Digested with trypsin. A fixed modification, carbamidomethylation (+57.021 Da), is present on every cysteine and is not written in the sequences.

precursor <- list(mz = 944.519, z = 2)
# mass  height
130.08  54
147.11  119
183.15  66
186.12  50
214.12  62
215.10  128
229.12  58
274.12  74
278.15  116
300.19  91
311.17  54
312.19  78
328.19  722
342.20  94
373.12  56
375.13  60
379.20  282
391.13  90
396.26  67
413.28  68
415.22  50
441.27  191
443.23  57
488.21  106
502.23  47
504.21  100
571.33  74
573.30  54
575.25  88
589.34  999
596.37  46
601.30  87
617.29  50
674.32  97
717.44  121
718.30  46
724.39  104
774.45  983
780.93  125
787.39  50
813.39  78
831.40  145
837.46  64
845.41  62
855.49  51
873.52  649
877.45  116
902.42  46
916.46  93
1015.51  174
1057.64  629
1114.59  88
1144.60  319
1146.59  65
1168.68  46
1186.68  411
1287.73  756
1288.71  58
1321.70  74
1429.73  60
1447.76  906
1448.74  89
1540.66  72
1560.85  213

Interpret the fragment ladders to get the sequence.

Precursor record: m/z 944.519 | charge 2+ | neutral mass 1887.023 Da.

Stepping through the y ions from the C-terminus, beginning from water plus a proton (19.018):
y1 147.11: +128.09 = K
y2 278.15: +131.04 = M
y3 379.20: +101.05 = T
y5 589.34: +210.14 = perhaps L/I + P (order unknown)
y6 717.44: +128.10 = K
y7 774.45: +57.01 = G
y8 873.52: +99.07 = V
y10 1057.64: +184.12 = perhaps A + L/I (order unknown)
y11 1186.68: +129.04 = E
y12 1287.73: +101.05 = T
y13 1447.76: +160.03 = C(+57.02)
y14 1560.85: +113.09 = L/I
From: last y ion; to: whole peptide (MH+); difference: 327.18 = residues left unassigned

Reading the b ions from the N-terminus, with a proton (1.007) as the start:
b2 215.10: +214.09 = perhaps D + V (order unknown)
b3 328.19: +113.09 = L/I
b4 441.27: +113.08 = L/I
b5 601.30: +160.03 = C(+57.02)
b7 831.40: +230.10 = perhaps E + T, or M + V (order unknown)
b9 1015.51: +184.11 = perhaps A + L/I (order unknown)
b10 1114.59: +99.08 = V

What the steps support is [214.09]LLCTE[184.11]VGK[210.14]TMK; they leave the rest open. L = Leu or Ile.

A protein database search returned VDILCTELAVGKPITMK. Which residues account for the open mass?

The gap of 214.09 is VD, calculated 214.095.
The gap of 184.11 is LA, calculated 184.121.
The gap of 210.14 is PI, calculated 210.137.
Its calculated mass is 1887.021 Da, and the precursor gives 1887.023.

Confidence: very high
Assignments: 589.34 -> y5, 774.45 -> y7, 1447.76 -> y13, 1287.73 -> y12, 328.19 -> b3, 873.52 -> y8, 1057.64 -> y10, 1186.68 -> y11, 379.20 -> y3, 1560.85 -> y14, 441.27 -> b4, 1015.51 -> b9, 831.40 -> b7, 215.10 -> b2, 780.93 -> y14^2, 717.44 -> y6, 147.11 -> y1, 278.15 -> y2, 724.39 -> y13^2, 504.21 -> internal LCTE, 342.20 -> internal DIL, 300.19 -> a3, 391.13 -> internal CTE, 1114.59 -> b10, 601.30 -> b5, 312.19 -> internal PIT, 813.39 -> b7-H2O, 571.33 -> y5-H2O, 274.12 -> internal LC, 837.46 -> y15^2, 229.12 -> internal DI, 443.23 -> internal PITM, 373.12 -> internal CTE-H2O, 573.30 -> a5, 130.08 -> y1-NH3, 415.22 -> internal TELA, 186.12 -> internal GK, 502.23 -> internal DILC, 1168.68 -> y11-H2O